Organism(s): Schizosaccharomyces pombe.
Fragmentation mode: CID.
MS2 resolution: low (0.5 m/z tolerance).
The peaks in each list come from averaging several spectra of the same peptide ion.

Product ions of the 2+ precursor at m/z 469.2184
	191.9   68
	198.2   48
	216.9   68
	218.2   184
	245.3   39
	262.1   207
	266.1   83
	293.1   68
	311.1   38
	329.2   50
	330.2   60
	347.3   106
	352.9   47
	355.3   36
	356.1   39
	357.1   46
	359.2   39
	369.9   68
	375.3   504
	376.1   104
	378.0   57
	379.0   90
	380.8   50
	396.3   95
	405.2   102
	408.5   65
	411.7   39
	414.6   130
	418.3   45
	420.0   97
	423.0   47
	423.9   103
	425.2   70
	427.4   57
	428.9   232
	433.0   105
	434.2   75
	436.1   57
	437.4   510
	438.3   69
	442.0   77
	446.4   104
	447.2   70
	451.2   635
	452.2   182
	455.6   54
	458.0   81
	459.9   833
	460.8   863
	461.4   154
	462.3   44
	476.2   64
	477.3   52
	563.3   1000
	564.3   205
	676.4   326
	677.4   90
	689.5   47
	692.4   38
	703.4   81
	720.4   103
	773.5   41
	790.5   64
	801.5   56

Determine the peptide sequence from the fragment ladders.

The precursor appears at m/z 469.2184 with charge 2+; its neutral mass is 936.422 Da.

Starting from water plus a proton (19.018), the y series reads from the C-terminus:
y2 218.2: +199.2 = tentatively A + K/Q, order unknown
y4 476.2: +258.0 = a gap consistent with E + E
y5 563.3: +87.1 = S
y6 676.4: +113.1 = L/I
y7 790.5: +114.1 = N
From the last y ion to the intact peptide (MH+): 146.9 = a gap consistent with F, or M(+15.99)

From the N-terminus, the b series, with one proton (1.007) as its origin:
b2 262.1: +261.1 = tentatively F + N, or M(+15.99) + N, order unknown
b3 375.3: +113.2 = L/I
b ion 720.4: +345.1 = residues not identified by this step
Beyond the last b ion, up to the whole peptide (MH+, less water): 199.0 = tentatively A + K/Q, order unknown

Reading, N- to C-terminus: [146.9]NLS[258.0][199.2] (unresolved stretches are given as masses). Mass does not tell L from I, so L stands for either.

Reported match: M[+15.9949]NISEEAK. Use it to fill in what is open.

- M[+15.9949]: calculated 147.035, observed 146.9
- EE: calculated 258.085, observed 258.0
- AK: calculated 199.132, observed 199.2
Total: 936.422 Da calculated, 936.422 Da from the precursor.

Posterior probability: 99%
Peaks accounted for: 218.2 [y2], 476.2 [y4], 563.3 [y5], 676.4 [y6], 790.5 [y7], 262.1 [b2], 375.3 [b3], 720.4 [b6], 329.2 [y3-H2O], 703.4 [b6-NH3], 347.3 [y3 or a3], 459.9 [precursor-H2O++], 376.1 [b3 M+1], 564.3 [y5 M+1], 677.4 [y6 M+1]